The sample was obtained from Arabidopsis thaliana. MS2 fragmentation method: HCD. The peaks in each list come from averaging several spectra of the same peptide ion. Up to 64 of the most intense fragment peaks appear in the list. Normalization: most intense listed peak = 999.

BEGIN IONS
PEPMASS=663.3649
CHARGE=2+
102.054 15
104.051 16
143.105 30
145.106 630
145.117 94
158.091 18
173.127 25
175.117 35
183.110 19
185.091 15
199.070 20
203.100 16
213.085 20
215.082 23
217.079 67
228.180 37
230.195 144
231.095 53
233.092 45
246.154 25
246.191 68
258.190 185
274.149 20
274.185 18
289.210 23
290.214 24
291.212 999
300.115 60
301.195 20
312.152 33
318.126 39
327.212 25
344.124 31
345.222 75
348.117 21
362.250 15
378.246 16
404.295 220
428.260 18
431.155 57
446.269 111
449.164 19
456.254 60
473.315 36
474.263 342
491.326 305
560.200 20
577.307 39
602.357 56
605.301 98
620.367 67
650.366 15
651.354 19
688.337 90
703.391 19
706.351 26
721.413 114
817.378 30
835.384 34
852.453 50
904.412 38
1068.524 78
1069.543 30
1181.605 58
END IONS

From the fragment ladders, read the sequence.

Precursor record: m/z 663.3649 | charge 2+ | neutral mass 1324.715 Da.

y ions, from the C-terminus, starting at water plus a proton (19.018):
y1 291.212: +272.194 = K(+144.10)
y2 404.295: +113.083 = L/I
y3 491.326: +87.031 = S
y4 620.367: +129.041 = E
y5 721.413: +101.046 = T
y6 852.453: +131.040 = M
y8 1068.524: +216.071 = a mass that would fit D + T, or E + S
From: last y ion; to: whole peptide (MH+); difference: 257.20 = L/I with the terminal +144.10

Beginning at a proton (1.007), read the b ions from the N-terminus:
b1 258.190: +257.183 = L/I with the terminal +144.10
b2 345.222: +87.032 = S
b3 474.263: +129.041 = E
b4 605.301: +131.038 = M
b5 706.351: +101.050 = T
b6 835.384: +129.033 = E
Beyond the last b ion, up to the whole peptide (MH+, less water): 472.33 = a gap, not read here

The matched peptide is (+144.10)-LSEMTESIK(+144.10), calculated mass 1324.715 Da. The masses do not tell L from I, so that choice is not read from the ladders.

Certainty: almost certain, 99%
Annotated peaks: immonium E 102.054 | immonium M 104.051 | intact tag 145.106 | int. SE-H2O 199.070 | int. TE-CO 203.100 | int. TE-H2O 213.085 | int. MT-H2O 215.082 | int. SE 217.079 | a1 230.195 | int. TE 231.095 | int. MT 233.092 | b1 258.190 | y1-NH3 274.185 | y1 291.212 | int. TES-H2O 300.115 | int. TES 318.126 | b2-H2O 327.212 | b2 345.222 | int. SEM 348.117 | y2 404.295 | a3 446.269 | int. SEMT 449.164 | b3-H2O 456.254 | y3-H2O 473.315 | b3 474.263 | y3 491.326 | a4 577.307 | y4-H2O 602.357 | b4 605.301 | y4 620.367 | b5-H2O 688.337 | b5 706.351 | y5 721.413 | b6-H2O 817.378 | b6 835.384 | y6 852.453 | b7-H2O 904.412 | y8 1068.524 | y8 isotope 1069.543